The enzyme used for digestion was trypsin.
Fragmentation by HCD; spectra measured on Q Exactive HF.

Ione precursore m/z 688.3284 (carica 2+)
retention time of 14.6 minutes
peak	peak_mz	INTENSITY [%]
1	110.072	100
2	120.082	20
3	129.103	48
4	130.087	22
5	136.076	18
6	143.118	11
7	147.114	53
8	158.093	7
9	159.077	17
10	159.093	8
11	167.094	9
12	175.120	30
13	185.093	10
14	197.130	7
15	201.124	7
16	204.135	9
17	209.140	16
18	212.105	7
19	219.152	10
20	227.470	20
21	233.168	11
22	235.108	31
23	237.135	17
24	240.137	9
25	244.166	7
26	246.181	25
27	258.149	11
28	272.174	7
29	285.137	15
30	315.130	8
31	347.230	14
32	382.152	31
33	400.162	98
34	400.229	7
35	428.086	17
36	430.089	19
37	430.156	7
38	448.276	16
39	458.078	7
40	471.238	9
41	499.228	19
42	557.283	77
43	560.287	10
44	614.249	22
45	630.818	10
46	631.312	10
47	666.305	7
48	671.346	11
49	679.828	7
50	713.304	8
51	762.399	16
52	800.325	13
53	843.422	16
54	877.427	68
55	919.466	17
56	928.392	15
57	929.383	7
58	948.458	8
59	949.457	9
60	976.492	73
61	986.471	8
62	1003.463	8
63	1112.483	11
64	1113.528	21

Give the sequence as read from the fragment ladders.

Charge 2+ and m/z 688.3284 put the neutral mass of the precursor at 1374.642 Da.

Beginning at water plus a proton (19.018), read the y ions from the C-terminus:
y1 147.114: +128.096 = K
y2 246.181: +99.067 = V
y3 347.230: +101.049 = T
y4 448.276: +101.046 = T
y6 762.399: +314.123 = possibly Q + W (order not shown)
y7 877.427: +115.028 = D
y8 976.492: +99.065 = V
Subtract the last y ion from the whole peptide (MH+): 399.16 = an open gap

From the N-terminus, the b series, with one proton (1.007) as its origin:
b? 400.162: +399.155 = an open gap
b? 499.228: +99.066 = V
b? 614.249: +115.021 = D
b? 800.325: +186.076 = E(+57.02)
b? 928.392: +128.067 = Q

Together the steps give (399.155 Da)VDE[Carbamidomethyl]QTTVK, with each open stretch written as its mass.

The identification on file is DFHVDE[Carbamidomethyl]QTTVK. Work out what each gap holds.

The gap of 399.155 is DFH, calculated 399.154.
The whole peptide comes to 1374.642 Da, against 1374.642 measured.

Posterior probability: 90%
Fragment assignments: Imm-H (110.072) | Imm-F (120.082) | y1-H2O (129.103) | y1-NH3 (130.087) | y1 (147.114) | int. TV (201.124) | int. HV-CO (209.140) | a2 (235.108) | int. HV (237.135) | y2 (246.181) | int. FH (285.137) | int. E[Carbamidomethyl]Q (315.130) | y3 (347.230) | b3-H2O (382.152) | b3 (400.162) | int. DE[Carbamidomethyl]Q (430.156) | y4 (448.276) | a4 (471.238) | b4 (499.228) | y9++ (557.283) | b5 (614.249) | y10++ (630.818) | p-NH3++ (679.828) | y6 (762.399) | b6 (800.325) | y7 (877.427) | b7 (928.392) | y8 (976.492) | b9-H2O (1112.483)